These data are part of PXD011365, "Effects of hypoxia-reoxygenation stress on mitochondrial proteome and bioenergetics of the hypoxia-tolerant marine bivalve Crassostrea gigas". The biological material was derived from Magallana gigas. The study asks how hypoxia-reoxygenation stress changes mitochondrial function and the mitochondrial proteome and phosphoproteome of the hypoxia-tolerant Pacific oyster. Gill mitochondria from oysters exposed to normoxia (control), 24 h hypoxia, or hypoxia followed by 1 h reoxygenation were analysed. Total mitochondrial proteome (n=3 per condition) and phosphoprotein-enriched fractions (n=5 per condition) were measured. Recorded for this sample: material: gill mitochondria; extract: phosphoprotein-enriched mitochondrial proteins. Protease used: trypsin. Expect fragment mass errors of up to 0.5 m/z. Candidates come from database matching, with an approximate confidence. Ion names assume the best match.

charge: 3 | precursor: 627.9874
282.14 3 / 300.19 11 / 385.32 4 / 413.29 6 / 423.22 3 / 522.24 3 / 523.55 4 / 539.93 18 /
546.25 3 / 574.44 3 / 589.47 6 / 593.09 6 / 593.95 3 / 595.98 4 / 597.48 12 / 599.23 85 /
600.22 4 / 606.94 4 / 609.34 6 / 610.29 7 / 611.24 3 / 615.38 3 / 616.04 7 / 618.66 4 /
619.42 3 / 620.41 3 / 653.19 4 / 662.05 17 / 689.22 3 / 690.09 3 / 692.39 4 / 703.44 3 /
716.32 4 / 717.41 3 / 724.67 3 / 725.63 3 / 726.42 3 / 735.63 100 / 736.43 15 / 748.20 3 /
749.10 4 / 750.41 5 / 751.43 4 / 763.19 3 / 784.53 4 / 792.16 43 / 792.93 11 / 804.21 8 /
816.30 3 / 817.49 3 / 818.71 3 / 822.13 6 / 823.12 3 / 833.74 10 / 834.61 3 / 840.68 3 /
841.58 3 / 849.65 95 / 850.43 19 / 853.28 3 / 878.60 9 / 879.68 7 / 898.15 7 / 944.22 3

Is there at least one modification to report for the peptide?
None to report.

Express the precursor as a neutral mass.
Evaluating 3 × (m/z − 1.00728) gives 1880.940 Da.

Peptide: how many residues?
It contains 16 residues.

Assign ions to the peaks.
b3-H2O = 282.14, b3 = 300.19, b4 = 413.29, y3 = 423.22, y9 2+ = 539.93, y10 2+ = 597.48, y15 3+ = 599.23, y11 2+ = 662.05, y12 2+ = 735.63, y6 = 750.41, y13 2+ = 792.16, y14 2+ = 849.65, y7 = 878.60

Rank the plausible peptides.
SPDLFEDSLKDLVFEK (confidence 99%)

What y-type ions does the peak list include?
y3, y6, y7, y9, y10, y11, y12, y13, y14 and y15.

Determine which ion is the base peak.
m/z 735.63 is identified as y12 2+, representing the last 12 residues (FEDSLKDLVFEK), charge 2+.